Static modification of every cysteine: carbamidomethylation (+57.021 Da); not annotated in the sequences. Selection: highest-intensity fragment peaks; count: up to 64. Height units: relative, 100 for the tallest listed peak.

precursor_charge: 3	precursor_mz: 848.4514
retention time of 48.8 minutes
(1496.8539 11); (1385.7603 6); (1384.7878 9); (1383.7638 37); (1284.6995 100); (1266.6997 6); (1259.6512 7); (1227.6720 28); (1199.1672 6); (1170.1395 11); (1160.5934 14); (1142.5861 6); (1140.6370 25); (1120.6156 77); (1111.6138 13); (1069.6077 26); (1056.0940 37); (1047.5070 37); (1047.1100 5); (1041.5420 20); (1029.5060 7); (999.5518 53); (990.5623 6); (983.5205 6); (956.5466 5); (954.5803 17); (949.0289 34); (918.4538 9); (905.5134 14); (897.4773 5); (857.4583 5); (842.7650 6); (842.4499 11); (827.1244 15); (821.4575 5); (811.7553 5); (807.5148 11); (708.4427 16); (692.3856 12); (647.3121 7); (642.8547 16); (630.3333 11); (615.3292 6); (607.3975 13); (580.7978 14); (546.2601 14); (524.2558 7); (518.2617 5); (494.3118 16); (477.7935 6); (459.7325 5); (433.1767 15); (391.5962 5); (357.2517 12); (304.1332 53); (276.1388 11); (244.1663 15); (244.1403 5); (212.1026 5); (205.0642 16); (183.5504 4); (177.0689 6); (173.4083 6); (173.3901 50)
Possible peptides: {"M[Oxidation]GVELTSLAELVGSADFVTIHLPK": "high"}
PTMs: oxidation on M1 | Explained intensity: 80% | Taxon: Ferrimicrobium acidiphilum | Neutral mass: 2542.332 Da | Order taken from the database: M1-G2, L8-A9, P23-K24
Marked peaks: 177.0689 (a2), 205.0642 (b2), 244.1663 (y2), 276.1388 (a3), 304.1332 (b3), 357.2517 (y3), 433.1767 (b4), 477.7935 (y8^2), 494.3118 (y4), 546.2601 (b5), 607.3975 (y5), 642.8547 (y12^2), 647.3121 (b6), 692.3856 (y13^2), 708.4427 (y6), 807.5148 (y7), 827.1244 (precursor-64^3), 842.4499 (precursor-18^3), 905.5134 (y17^2), 918.4538 (b9), 949.0289 (y18^2), 954.5803 (y8), 999.5518 (y19^2), 1029.5060 (b10-18), 1047.5070 (b10), 1056.0940 (y20^2), 1069.6077 (y9), 1111.6138 (y21-18^2), 1120.6156 (y21^2), 1140.6370 (y10), 1142.5861 (b11-18), 1160.5934 (b11), 1170.1395 (y22^2), 1227.6720 (y11), 1259.6512 (b12), 1266.6997 (y12-18), 1284.6995 (y12), 1383.7638 (y13), 1496.8539 (y14)

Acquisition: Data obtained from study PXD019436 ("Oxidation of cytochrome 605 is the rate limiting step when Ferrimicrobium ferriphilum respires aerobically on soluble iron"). The sample was taken from Ferrimicrobium acidiphilum DSM 19497. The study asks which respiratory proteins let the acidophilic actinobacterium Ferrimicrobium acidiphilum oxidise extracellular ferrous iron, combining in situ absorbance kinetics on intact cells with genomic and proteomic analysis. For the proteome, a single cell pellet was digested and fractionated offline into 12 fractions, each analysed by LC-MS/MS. Sample details: run type: fraction series; strain: DSM 19497; material: cells; fraction: basic reverse phase fraction 06. Digest: trypsin. Setup: Orbitrap Fusion, HCD.